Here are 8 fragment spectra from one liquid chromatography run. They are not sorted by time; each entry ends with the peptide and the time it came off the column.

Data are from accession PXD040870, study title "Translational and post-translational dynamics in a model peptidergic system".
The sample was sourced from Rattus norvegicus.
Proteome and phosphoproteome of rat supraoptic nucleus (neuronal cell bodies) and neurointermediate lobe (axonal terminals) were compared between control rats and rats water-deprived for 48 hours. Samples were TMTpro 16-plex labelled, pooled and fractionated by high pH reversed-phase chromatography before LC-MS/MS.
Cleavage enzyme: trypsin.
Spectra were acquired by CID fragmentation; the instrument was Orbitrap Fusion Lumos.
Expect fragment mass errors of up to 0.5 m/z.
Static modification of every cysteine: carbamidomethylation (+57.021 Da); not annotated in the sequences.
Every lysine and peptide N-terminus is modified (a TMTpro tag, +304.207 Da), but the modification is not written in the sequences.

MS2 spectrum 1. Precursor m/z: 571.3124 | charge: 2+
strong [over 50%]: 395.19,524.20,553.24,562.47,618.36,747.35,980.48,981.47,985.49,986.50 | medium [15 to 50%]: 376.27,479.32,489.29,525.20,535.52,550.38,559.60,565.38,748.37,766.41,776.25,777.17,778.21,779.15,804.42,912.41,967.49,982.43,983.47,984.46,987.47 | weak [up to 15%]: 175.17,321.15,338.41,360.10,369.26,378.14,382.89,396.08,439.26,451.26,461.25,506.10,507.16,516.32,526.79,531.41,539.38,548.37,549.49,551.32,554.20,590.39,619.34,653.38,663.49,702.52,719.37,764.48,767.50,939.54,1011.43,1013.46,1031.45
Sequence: AIEEGYR
Match probability: 99%
Assignments:
ion	m/z
y1+	175.17
y2-NH3+	321.15
b1+	376.27
y3-NH3+	378.14
y3+	395.19
y3+ M+1	396.08
a2+	461.25
b2+	489.29
y4+	524.20
y4+ M+1	525.20
parent-H2O++	562.47
a3+	590.39
b3+	618.36
b3+ M+1	619.34
y5+	653.38
a4+	719.37
b4+	747.35
y6+	766.41
y6+ M+1	767.50
b5+	804.42
a6+	939.54
b6+	967.49
Recorded at 46.3 min

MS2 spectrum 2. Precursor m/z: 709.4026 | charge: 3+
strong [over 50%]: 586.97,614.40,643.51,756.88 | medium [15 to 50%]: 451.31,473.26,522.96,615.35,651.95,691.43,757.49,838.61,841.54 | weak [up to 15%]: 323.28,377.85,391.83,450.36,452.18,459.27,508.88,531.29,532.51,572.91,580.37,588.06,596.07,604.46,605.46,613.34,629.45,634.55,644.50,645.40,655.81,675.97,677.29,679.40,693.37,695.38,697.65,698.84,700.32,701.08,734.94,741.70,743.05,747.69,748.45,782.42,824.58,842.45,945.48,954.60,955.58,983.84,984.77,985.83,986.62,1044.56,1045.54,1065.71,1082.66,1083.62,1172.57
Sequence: PQDHYVQLQVYK
Match probability: 99%
Assignments:
ion	m/z
b4++	391.83
y1+	451.31
y1+ M+1	452.18
b5++	473.26
b6++	522.96
b7++	586.97
y2+	614.40
y2+ M+1	615.35
b8++	643.51
b3+	645.40
b10++	756.88
b4+	782.42
y4-NH3+	824.58
b11++	838.61
y4+	841.54
y4+ M+1	842.45
b5+	945.48
y5+	954.60
y5+ M+1	955.58
b6+	1044.56
b6+ M+1	1045.54
y6+	1082.66
y6+ M+1	1083.62
b7+	1172.57
Recorded at 82.1 min

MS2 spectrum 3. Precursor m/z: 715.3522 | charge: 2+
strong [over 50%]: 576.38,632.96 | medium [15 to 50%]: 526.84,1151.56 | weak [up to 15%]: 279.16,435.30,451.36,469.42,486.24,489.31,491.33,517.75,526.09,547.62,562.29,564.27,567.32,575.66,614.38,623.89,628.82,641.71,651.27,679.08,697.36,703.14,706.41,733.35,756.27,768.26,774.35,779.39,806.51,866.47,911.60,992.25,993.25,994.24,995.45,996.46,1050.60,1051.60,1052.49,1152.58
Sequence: GECQSEGVLF
Match probability: 99%
Assignments:
ion	m/z
y2+	279.16
y4+	435.30
b2+	491.33
parent-H2O++	706.41
b5+	866.47
b6+	995.45
b6+ M+1	996.46
b7+	1052.49
b8+	1151.56
b8+ M+1	1152.58
Recorded at 96.1 min

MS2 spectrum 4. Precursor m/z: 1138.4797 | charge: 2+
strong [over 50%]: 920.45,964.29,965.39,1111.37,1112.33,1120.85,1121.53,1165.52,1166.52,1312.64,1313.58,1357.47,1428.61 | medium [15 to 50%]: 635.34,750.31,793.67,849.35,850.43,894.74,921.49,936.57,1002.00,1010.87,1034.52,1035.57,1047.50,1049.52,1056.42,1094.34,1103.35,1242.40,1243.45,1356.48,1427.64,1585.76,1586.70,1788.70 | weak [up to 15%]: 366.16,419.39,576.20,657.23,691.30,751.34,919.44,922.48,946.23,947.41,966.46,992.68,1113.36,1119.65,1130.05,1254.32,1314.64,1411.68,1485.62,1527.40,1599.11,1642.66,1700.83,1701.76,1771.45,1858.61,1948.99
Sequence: NSEDGLNMFDGTDSCYF
Match probability: 99%
Assignments:
ion	m/z
b1+	419.39
y4+	576.20
b3+	635.34
y5+	691.30
b4+	750.31
b4+ M+1	751.34
y7+	849.35
y7+ M+1	850.43
b6+	920.45
b6+ M+1	921.49
y8-H2O+	946.23
y8+	964.29
b7+	1034.52
y9+	1111.37
b8+	1165.52
y10+	1242.40
b9+	1312.64
y11+	1356.48
b10+	1427.64
b12+	1585.76
b13+	1700.83
b13+ M+1	1701.76
Recorded at 126.1 min

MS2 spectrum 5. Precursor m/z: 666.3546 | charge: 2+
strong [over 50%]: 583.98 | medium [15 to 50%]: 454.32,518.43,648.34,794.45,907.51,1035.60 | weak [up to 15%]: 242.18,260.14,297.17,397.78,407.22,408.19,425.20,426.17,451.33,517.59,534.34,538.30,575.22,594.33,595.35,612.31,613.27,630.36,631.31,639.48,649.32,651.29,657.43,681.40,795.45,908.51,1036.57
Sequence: NDFLIQMF
Match probability: 99%
Assignments:
ion	m/z
y2+	297.17
y3-H2O+	407.22
y3+	425.20
y3+ M+1	426.17
b2+	534.34
y4+	538.30
parent-H2O++	657.43
b3+	681.40
b4+	794.45
b4+ M+1	795.45
b5+	907.51
b5+ M+1	908.51
b6+	1035.60
b6+ M+1	1036.57
Recorded at 134.0 min

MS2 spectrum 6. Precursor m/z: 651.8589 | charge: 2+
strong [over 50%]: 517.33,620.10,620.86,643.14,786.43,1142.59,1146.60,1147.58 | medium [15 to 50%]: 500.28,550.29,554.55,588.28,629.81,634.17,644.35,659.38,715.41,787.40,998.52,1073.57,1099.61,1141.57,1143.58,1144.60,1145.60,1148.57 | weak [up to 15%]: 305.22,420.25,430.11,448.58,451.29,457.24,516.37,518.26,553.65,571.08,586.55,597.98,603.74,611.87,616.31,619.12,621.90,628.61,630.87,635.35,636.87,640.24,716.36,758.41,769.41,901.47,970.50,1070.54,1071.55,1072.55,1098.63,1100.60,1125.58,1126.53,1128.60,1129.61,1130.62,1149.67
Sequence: PNQAAPSTGR
Match probability: 99%
Assignments:
ion	m/z
y4+	420.25
y9++	451.29
y5-NH3+	500.28
b2+	516.37
y5+	517.33
y5+ M+1	518.26
y6+	588.28
a3+	616.31
parent-H2O++	643.14
y7+	659.38
b4+	715.41
b4+ M+1	716.36
a5+	758.41
b5+	786.43
y8+	787.40
y9+	901.47
b7+	970.50
b8+	1071.55
b8+ M+1	1072.55
b9+	1128.60
b9+ M+1	1129.61
Recorded at 24.5 min

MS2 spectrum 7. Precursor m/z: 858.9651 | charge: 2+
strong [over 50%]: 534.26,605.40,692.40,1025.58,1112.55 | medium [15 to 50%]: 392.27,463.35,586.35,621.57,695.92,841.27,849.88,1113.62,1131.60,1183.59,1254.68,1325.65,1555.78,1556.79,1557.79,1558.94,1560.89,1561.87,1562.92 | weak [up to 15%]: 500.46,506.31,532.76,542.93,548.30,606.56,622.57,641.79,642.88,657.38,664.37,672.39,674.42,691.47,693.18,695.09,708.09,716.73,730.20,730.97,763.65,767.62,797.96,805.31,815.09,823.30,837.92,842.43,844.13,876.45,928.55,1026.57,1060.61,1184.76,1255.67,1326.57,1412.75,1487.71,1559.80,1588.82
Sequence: SAAASPSPSAPAGSVR
Match probability: 99%
Assignments:
ion	m/z
b1+	392.27
b2+	463.35
a3+	506.31
b3+	534.26
y6+	586.35
b4+	605.40
b4+ M+1	606.56
y7+	657.38
a5+	664.37
b5-H2O+	674.42
b5+	692.40
y9+	841.27
y9+ M+1	842.43
parent-H2O++	849.88
b7+	876.45
y10+	928.55
y11+	1025.58
y11+ M+1	1026.57
b9+	1060.61
y12+	1112.55
b10+	1131.60
y13+	1183.59
y13+ M+1	1184.76
y14+	1254.68
y14+ M+1	1255.67
y15+	1325.65
y15+ M+1	1326.57
Recorded at 42.4 min

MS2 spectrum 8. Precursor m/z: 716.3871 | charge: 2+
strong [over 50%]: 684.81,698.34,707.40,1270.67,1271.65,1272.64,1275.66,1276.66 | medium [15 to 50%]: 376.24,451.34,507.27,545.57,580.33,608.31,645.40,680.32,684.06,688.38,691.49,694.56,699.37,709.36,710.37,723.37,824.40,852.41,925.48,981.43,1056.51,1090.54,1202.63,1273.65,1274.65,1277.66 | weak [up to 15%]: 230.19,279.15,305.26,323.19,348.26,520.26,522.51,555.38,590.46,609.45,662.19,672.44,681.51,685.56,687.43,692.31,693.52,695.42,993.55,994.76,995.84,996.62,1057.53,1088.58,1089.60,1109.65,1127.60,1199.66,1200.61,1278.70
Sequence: AMTDEEK
Match probability: 99%
Assignments:
ion	m/z
a1+	348.26
b1+	376.24
y1+	451.34
b2+	507.27
y2+ or a3+	580.33
b3+	608.31
y3-H2O+	691.49
y3-H2O+ M+1	692.31
parent-H2O++	707.40
y3+	709.36
b4+	723.37
y4+	824.40
b5+	852.41
y5+	925.48
b6+	981.43
y6+	1056.51
y6+ M+1	1057.53
Recorded at 50.3 min